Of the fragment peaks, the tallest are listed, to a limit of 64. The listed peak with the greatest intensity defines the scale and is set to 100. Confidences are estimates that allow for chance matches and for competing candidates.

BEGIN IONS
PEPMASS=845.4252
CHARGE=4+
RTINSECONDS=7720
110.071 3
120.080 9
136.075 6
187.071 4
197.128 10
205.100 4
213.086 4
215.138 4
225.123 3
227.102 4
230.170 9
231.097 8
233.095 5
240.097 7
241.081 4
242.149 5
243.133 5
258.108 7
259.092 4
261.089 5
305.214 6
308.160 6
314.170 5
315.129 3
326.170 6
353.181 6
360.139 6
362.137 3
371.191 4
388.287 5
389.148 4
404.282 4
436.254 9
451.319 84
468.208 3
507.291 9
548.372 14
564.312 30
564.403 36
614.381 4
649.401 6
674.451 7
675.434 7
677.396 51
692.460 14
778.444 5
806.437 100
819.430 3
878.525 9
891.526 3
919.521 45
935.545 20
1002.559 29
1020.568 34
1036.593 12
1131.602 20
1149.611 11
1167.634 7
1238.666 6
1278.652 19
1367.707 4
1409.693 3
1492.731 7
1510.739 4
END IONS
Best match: [TMTpro]-MAGIEITEEMTMEQLEAMTGGEQLK[TMTpro]
Probability: 99%
Also possible: none close
PTMs: a TMTpro tag on the N-terminus and a TMTpro tag on K25; Formula: C130[13C]14H242N30[15N]4O49S4; Monoisotopic mass: 3377.6724 Da; Cleavages seen: 20 of 24; Species: Mus musculus; Precursor neutral mass: 3377.672 Da
Explained peaks:
- y1, 451.319
- y2, 564.403
- y3, 692.460
- y5, 878.525
- y6, 935.545
- y7, 1036.593
- y8, 1167.634
- y9, 1238.666
- y10, 1367.707
- b1, 436.254
- b2, 507.291
- b3, 564.312
- b4, 677.396
- b5, 806.437
- b6, 919.521
- b7, 1020.568
- b8, 1149.611
- b9, 1278.652
- b10, 1409.693
- b11, 1510.739
- y3-H2O, 674.451
- y3-NH3, 675.434
- b7-H2O, 1002.559
- b8-H2O, 1131.602
- b11-H2O, 1492.731
- a4, 649.401
- a5, 778.444
- a6, 891.526
- int(GE), 187.071
- int(IT-H2O), 197.128
- int(MT-CO), 205.100
- int(TE-H2O), 213.086
- int(IT), 215.138
- int(IE-H2O), 225.123
- int(TE), 231.097
- int(MT), 233.095
- int(EQ-H2O), 240.097
- int(EE-H2O), 241.081
- int(QL), 242.149
- int(IE), 243.133
- int(EQ), 258.108
- int(EE), 259.092
- int(EM), 261.089
- int(LEA), 314.170
- int(GEQ), 315.129
- int(EQL-H2O), 353.181
- int(TEE), 360.139
- int(EMT), 362.137
- int(EQL), 371.191
- int(MEQ), 389.148
- cleaved tag, 305.214

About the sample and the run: The sample under study is from Mus musculus. Sample conditions: material: chondrocytes; extract: total protein (unenriched); fraction: 09. Digestion protease: trypsin. Mass spectrometer: Orbitrap Fusion Lumos.